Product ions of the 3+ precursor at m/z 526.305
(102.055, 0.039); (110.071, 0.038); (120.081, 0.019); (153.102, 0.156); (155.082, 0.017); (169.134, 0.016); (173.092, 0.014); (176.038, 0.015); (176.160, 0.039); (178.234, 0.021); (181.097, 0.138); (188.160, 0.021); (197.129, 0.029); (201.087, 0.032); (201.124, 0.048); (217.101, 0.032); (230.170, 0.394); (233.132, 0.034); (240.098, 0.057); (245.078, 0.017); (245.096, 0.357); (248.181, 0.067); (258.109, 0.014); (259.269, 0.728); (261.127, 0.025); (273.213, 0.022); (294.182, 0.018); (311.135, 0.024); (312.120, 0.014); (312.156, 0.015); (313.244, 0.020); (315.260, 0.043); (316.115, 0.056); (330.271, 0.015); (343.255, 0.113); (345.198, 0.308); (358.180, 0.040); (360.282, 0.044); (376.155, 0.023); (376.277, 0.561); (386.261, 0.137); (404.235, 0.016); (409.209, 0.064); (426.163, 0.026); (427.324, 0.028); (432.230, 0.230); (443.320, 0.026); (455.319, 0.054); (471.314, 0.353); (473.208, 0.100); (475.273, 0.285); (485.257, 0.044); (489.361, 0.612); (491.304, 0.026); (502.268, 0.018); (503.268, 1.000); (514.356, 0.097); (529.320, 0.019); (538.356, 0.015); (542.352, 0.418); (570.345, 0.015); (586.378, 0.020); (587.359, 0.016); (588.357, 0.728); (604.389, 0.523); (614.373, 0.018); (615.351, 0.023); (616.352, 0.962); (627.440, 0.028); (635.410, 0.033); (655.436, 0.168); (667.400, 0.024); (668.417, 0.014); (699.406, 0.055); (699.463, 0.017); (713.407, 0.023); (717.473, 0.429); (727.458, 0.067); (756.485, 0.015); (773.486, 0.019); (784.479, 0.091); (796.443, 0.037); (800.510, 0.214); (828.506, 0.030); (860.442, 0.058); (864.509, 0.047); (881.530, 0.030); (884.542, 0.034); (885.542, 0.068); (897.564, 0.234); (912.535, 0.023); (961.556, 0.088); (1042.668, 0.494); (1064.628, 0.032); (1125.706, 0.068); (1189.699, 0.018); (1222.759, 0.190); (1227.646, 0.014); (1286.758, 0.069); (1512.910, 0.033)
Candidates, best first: {"[TMT6plex]-N[Deamidated]SAIPM[Oxidation]LDLK[TMT6plex]": 0.99}
PTMs: a TMT 6/10/11-plex tag on the N-terminus, deamidation on N1, oxidation on M6 and a TMT 6/10/11-plex tag on K10; Molecular formula: C64[13C]8H123N13[15N]2O21S; Share of listed intensity explained: 61%; Bond coverage: 9 of 9; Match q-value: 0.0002
Explained peaks:
376.277	y1
489.361	y2
604.389	y3
717.473	y4
864.509	y5
961.556	y6
345.198	b1
432.230	b2
503.268	b3
616.352	b4
713.407	b5
860.442	b6
586.378	y3-H2O
587.359	y3-NH3
294.182	y3-NH3++
699.463	y4-H2O
800.510	y5-CH4SO
897.564	y6-CH4SO
485.257	b3-H2O
796.443	b6-CH4SO
404.235	a2
475.273	a3
588.357	a4
217.101	internal PM[Oxidation]-CO
233.132	internal M[Oxidation]L-CO
245.096	internal PM[Oxidation]
261.127	internal M[Oxidation]L
358.180	internal IPM[Oxidation]
376.155	internal M[Oxidation]LD
473.208	internal PM[Oxidation]LD
230.170	tag ion

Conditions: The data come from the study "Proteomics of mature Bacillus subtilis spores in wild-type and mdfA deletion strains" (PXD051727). The sample analysed here came from Bacillus subtilis PY79. Sample conditions: strain: PY79; material: mature spores; extract: high pH reversed-phase peptide fraction; fraction: 4. The peptides result from digestion with trypsin. The mass spectrometer was Orbitrap Fusion.